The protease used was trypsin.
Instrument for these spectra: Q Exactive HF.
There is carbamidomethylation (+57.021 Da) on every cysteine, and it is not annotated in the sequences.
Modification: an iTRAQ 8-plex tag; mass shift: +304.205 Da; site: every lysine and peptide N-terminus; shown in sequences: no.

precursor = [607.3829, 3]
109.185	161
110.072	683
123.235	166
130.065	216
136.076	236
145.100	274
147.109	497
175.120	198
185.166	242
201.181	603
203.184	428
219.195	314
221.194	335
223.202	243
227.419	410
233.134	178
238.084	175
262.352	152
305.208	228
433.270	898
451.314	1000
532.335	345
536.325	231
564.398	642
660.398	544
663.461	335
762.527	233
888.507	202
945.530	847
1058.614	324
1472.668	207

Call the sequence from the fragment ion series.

Precursor record: m/z 607.3829 | charge 3+ | neutral mass 1819.127 Da.

y series (read from the C-terminus; start 19.018, water plus a proton):
y1 451.314: +432.296 = K(+304.21)
y2 564.398: +113.084 = L/I
y3 663.461: +99.063 = V
y4 762.527: +99.066 = V
Delta (MH+ - last y): 1057.61 = a stretch of undetermined residues

The b series goes from the N-terminus, and its starting value is a proton (1.007):
b1 433.270: +432.263 = Q with the terminal +304.21
b2 532.335: +99.065 = V
b3 660.398: +128.063 = Q
b5 888.507: +228.109 = tentatively D + L/I, or E + V, or M + P, order unknown
b6 945.530: +57.023 = G
b7 1058.614: +113.084 = L/I

So far the sequence reads QVQ[228.109 Da]GLVVLK, with masses in place of the unread parts. Read L as L or I.

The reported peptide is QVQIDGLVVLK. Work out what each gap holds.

228.109 Da is ID, whose residues add up to 228.111.
Calculated mass 1819.139 Da; observed 1819.127 Da.

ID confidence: very high
Peak identities:
  451.31 y(1)
  564.40 y(2)
  663.46 y(3)
  762.53 y(4)
  433.27 b(1)
  532.34 b(2)
  660.40 b(3)
  888.51 b(5)
  945.53 b(6)
  1058.61 b(7)